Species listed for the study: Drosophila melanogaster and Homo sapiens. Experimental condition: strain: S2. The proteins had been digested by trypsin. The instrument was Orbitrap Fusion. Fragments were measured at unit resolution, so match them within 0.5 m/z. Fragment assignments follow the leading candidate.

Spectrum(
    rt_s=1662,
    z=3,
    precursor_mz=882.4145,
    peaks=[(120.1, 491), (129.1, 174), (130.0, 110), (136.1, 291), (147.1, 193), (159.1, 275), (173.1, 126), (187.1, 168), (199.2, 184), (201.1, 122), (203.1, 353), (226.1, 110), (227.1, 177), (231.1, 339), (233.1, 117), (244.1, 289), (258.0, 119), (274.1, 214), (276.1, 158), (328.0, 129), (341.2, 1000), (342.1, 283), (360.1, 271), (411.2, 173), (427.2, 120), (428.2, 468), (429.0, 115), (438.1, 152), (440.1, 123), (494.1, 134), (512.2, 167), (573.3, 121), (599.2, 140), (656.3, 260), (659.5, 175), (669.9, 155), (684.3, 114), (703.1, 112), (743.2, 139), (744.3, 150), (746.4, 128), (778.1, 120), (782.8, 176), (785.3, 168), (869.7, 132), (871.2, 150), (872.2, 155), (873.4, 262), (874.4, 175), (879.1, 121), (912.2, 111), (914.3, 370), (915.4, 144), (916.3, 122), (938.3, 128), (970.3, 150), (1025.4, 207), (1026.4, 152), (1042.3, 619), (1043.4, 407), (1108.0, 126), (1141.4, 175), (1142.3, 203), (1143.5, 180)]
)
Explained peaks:
| m/z | ion |
|---|---|
| 120.1 | immonium F |
| 147.1 | y1 |
| 203.1 | a2 |
| 226.1 | y2-H2O |
| 227.1 | y2-NH3 |
| 231.1 | b2 |
| 244.1 | y2 |
| 341.2 | y3 |
| 360.1 | b3 |
| 411.2 | y4-NH3 |
| 428.2 | y4 |
| 429.0 | y4 isotope |
| 656.3 | y6 |
| 785.3 | y7 |
| 914.3 | y8 |
| 915.4 | y8 isotope |
| 1042.3 | y9 |
| 1043.4 | y9 isotope |
| 1141.4 | y10 |
Shortlist:
* MVEPSPETVGDFQSVQEEVESPPK - 99%
PTMs: none | Error: +0.1 ppm | Matched intensity: 46% | Cleavages seen: 11 of 23 | Species: Drosophila melanogaster | Observed mass: 2644.222 Da